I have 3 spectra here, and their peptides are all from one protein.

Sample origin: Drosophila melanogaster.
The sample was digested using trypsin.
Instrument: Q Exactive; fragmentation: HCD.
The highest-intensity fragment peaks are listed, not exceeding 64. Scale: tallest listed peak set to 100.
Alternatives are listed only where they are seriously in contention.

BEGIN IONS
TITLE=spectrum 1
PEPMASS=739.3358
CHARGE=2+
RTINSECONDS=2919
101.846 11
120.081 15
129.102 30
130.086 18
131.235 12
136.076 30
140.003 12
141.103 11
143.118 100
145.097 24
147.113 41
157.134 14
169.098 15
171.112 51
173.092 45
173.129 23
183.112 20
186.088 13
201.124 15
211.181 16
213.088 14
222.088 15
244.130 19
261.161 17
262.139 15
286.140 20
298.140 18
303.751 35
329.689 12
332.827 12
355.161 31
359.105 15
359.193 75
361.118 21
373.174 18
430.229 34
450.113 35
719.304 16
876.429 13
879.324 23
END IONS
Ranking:
1. GLDSILC[Carbamidomethyl]C[Carbamidomethyl]EAPDK: 99%
Fragment ions: a2 (143.118) | y3 (359.193) | b2 (171.112) | y1 (147.113) | C[Carbamidomethyl]C[Carbamidomethyl]E internal (450.113) | y4 (430.229) | b4-H2O (355.161) | y1-H2O (129.102) | y7 (879.324) | SI-CO internal (173.129) | C[Carbamidomethyl]EA internal (361.118) | b3 (286.140) | SI-H2O internal (183.112) | y2-H2O (244.130) | EAP internal (298.140) | b4 (373.174) | y1-NH3 (130.086) | y6 (719.304) | SI internal (201.124) | y2 (262.139) | AP internal (169.098) | PD internal (213.088) | AP-CO internal (141.103)

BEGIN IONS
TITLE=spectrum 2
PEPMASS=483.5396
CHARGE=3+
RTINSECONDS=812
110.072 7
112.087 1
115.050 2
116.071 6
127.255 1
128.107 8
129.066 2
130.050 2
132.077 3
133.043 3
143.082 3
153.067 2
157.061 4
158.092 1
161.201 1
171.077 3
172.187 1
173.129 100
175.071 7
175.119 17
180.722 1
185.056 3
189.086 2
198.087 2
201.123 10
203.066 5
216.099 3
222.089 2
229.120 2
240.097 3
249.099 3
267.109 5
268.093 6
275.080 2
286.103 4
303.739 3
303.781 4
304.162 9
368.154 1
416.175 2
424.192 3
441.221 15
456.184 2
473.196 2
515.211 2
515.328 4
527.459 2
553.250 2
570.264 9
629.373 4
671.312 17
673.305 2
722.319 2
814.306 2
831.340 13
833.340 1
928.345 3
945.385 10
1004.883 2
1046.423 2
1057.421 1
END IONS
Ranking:
1. SLDSTNC[Carbamidomethyl]TEHER: 99%
Fragment ions: a2 (173.129) | y1 (175.119) | y5 (671.312) | y3 (441.221) | y6 (831.340) | y7 (945.385) | b2 (201.123) | y4 (570.264) | y2 (304.162) | DS-CO internal (175.071) | immonium H (110.072) | DS internal (203.066) | EH internal (267.109) | DS-H2O internal (185.056) | TN internal (216.099) | ST-H2O internal (171.077) | y3-NH3 (424.192) | immonium C(cam) (133.043) | EH-H2O internal (249.099) | TN-H2O internal (198.087) | NC[Carbamidomethyl] internal (275.080) | y6++ (416.175) | ST internal (189.086) | y7++ (473.196) | y8-NH3++ (515.211) | LD internal (229.120) | immonium R-NH3 (112.087) | y1-NH3 (158.092)

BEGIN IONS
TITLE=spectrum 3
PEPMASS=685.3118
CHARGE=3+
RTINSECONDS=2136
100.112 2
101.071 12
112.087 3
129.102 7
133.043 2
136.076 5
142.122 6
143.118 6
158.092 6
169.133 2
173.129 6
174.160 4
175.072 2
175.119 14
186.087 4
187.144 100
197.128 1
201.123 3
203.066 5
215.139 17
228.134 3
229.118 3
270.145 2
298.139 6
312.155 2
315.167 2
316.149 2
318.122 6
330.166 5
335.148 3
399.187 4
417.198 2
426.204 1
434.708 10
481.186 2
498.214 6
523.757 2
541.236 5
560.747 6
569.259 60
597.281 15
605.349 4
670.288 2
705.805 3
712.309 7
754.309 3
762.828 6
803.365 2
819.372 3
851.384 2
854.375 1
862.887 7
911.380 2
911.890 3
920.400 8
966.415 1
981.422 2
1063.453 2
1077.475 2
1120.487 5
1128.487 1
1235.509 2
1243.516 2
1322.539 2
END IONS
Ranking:
1. TLDSINASDGPDRDVYC[Carbamidomethyl]R: 99%
Fragment ions: a2 (187.144) | y9++ (569.259) | b2 (215.139) | y4 (597.281) | y1 (175.119) | y6++ (434.708) | y16++ (920.400) | y15++ (862.887) | y5 (712.309) | y13++ (762.828) | SI-CO internal (173.129) | y1-NH3 (158.092) | y9-NH3++ (560.747) | LDS-H2O internal (298.139) | y2-NH3 (318.122) | y3 (498.214) | DS internal (203.066) | y9-NH3 (1120.487) | immonium Y (136.076) | b3 (330.166) | b4-H2O (399.187) | NA internal (186.087) | immonium R-NH3 (112.087) | y2 (335.148) | LD internal (229.118) | SI internal (201.123) | y12++ (705.805) | y16-NH3++ (911.890) | y14++ (819.372) | IN internal (228.134) | y13-NH3++ (754.309) | y11++ (670.288) | DS-CO internal (175.072) | immonium C(cam) (133.043) | y6-NH3 (851.384) | y3-NH3 (481.186) | y11-NH3 (1322.539) | LDS internal (316.149) | y8-NH3 (1063.453) | b4 (417.198) | SIN internal (315.167) | y10-NH3 (1235.509) | b3-H2O (312.155) | y7-NH3 (966.415) | y15-NH3++ (854.375) | b2-H2O (197.128)

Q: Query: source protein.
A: Muscle LIM protein Mlp84B (Mlp84B, Q24400).

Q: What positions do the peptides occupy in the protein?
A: SLDSTNCTEHER (45-56), GLDSILCCEAPDK (153-165), TLDSINASDGPDRDVYCR (255-272).

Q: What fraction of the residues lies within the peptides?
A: They cover 43 of 495 residues (9%).